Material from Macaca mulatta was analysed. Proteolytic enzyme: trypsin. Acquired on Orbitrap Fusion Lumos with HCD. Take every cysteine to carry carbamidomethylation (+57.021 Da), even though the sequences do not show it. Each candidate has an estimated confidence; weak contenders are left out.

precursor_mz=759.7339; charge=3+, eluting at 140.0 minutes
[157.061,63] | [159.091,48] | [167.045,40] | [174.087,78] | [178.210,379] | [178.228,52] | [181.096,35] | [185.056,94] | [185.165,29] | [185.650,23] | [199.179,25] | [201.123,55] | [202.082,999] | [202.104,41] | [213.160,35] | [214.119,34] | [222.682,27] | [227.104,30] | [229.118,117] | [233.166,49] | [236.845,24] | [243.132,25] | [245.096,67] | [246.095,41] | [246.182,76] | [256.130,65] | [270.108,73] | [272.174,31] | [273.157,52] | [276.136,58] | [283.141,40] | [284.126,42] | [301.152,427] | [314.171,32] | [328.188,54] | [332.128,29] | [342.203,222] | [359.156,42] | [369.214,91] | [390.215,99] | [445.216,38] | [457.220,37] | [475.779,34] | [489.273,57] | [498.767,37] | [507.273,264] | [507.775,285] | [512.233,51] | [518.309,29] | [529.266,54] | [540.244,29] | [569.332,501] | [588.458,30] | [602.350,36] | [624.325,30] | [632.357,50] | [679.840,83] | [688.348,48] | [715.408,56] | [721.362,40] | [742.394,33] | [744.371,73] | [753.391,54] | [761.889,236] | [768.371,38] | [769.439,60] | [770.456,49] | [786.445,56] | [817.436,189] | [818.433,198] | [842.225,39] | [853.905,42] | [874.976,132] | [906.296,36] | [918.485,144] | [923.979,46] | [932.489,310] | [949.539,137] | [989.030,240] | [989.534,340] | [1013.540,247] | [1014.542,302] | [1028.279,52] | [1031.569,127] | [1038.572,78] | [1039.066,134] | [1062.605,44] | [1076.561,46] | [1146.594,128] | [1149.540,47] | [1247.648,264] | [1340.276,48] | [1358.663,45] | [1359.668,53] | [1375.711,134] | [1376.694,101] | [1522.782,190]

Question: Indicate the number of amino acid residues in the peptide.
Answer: Residue count: 20.

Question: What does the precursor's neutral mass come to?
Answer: Neutral mass: 2276.180 Da; formula: (m/z − 1.00728) × 3.

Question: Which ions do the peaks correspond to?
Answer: 390.215 (y3+ +GWK); 518.309 (y4+ +K); 632.357 (y5+ +N); 817.436 (y7+ +GQ); 918.485 (y8+ +T); 1031.569 (y9+ +L); 1146.594 (y10+ +D); 1247.648 (y11+ +T); 624.325 (y11++); 1375.711 (y12+ +Q); 688.348 (y12++); 1522.782 (y13+ +F); 761.889 (y13++); 818.433 (y14++ +I); 874.976 (y15++ +I); 932.489 (y16++ +D); 989.030 (y17++ +L); 1038.572 (y18++ +V); 202.082 (b2+ +SN); 301.152 (b3+ +V); 529.266 (b5+ +LD); 1014.542 (y9-NH3+); 507.775 (y9-NH3++); 1358.663 (y12-NH3+); 679.840 (y12-NH3++); 923.979 (y16-NH3++); 185.056 (b2-NH3+); 283.141 (b3-H2O+); 284.126 (b3-NH3+); 512.233 (b5-NH3+); 1013.540 (b9-NH3+); 174.087 (a2+); 273.157 (a3+); 185.165 (int. VL-CO); 201.123 (int. LD-CO); 213.160 (int. VL); 214.119 (int. NV); 229.118 (int. LD); 276.136 (int. FQ); 328.188 (int. VLD); 342.203 (int. LDI); 489.273 (int. DIIF); 159.091 (W immonium); 989.534 (y17++ iso1); 1039.066 (y18++ iso1); 1359.668 (y12-NH3+ iso1)

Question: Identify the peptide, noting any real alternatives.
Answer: SNVLDIIFQTDLTGQNKGWK
Confidence: 99%